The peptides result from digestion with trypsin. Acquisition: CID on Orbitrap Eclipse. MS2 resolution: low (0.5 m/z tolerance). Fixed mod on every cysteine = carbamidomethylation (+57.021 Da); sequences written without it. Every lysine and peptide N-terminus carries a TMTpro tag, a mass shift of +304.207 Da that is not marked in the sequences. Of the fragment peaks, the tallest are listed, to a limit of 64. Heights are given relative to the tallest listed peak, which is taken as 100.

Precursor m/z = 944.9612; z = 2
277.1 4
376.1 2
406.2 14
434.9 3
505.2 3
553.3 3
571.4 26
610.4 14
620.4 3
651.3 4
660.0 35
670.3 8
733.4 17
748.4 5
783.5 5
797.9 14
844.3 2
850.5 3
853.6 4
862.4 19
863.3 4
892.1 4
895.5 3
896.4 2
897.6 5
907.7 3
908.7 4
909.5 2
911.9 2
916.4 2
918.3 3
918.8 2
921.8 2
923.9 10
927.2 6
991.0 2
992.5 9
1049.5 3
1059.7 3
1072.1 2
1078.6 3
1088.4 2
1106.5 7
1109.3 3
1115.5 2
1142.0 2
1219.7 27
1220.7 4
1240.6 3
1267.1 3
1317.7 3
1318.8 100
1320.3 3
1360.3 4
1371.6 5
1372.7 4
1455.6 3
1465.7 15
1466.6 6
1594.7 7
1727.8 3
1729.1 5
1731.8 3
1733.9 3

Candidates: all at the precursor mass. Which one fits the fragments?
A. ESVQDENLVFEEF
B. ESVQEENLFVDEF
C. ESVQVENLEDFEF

Answer: A

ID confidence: confident
Assigned peaks:
y2-H2O: 277.1
a1 or y3-H2O: 406.2
y4-H2O: 553.3
y4: 571.4
b3: 620.4
y5: 670.3
b4: 748.4
y6: 783.5
y7: 897.6
b6: 992.5
a7: 1078.6
b7-H2O: 1088.4
b7: 1106.5
b8: 1219.7
b8 iso1: 1220.7
b9: 1318.8
y12: 1455.6
b10: 1465.7
b10 iso1: 1466.6
b11: 1594.7